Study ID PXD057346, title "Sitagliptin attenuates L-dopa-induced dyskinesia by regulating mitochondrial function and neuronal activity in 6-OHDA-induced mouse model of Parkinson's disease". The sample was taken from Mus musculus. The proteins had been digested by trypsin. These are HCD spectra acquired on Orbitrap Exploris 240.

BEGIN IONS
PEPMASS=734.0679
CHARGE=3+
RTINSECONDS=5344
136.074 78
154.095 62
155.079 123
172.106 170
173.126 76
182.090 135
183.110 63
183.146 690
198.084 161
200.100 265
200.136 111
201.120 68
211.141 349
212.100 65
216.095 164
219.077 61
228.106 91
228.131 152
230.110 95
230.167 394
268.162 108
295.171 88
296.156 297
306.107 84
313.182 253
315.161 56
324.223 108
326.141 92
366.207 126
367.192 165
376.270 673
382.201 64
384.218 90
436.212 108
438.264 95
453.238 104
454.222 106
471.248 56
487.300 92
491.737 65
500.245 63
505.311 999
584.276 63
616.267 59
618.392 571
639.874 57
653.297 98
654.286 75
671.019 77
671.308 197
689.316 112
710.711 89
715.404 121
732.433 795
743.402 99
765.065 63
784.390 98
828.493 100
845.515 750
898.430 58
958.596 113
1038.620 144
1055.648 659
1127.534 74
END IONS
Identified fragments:
376.270 y1 +K[TMT6plex]
505.311 y2 +E
618.392 y3 +L
732.433 y4 +N
845.515 y5 +L
958.596 y6 +I
1055.648 y7 +P
200.100 b2 +QA
313.182 b3 +L
384.218 b4 +A
471.248 b5 +S
689.316 b7 +MS
487.300 y2-H2O
715.404 y4-NH3
828.493 y5-NH3
1038.620 y7-NH3
182.090 b2-H2O
295.171 b3-H2O
296.156 b3-NH3
366.207 b4-H2O
367.192 b4-NH3
453.238 b5-H2O
454.222 b5-NH3
584.276 b6-H2O
671.308 b7-H2O
784.390 b8-H2O
898.430 b9-H2O
1127.534 b11-H2O
172.106 a2
173.126 internal SL-CO
183.110 internal SL-H2O
183.146 internal PI-CO
198.084 internal NT-H2O
200.136 internal LN-CO
201.120 internal SL
211.141 internal PI
212.100 internal TQ-H2O
216.095 internal NT
219.077 internal SM
228.131 internal LN
230.110 internal TQ
306.107 internal SMS
315.161 internal SLN
324.223 internal PIL
438.264 internal PILN
230.167 intact tag
Interpretation: QALASMSLNTQPILNLEK[TMT6plex]
Probability: 99%
Molecular formula: C93[13C]4H167N24[15N]O30S
Monoisotopic mass: 2199.2136 Da
Precursor error: -14.4 ppm
Explained intensity: 87%
Bonds covered: 12 of 17
Protein: MAP kinase-activating death domain protein (Madd, Q80U28)
Organism: Mus musculus
Measured neutral mass: 2199.182 Da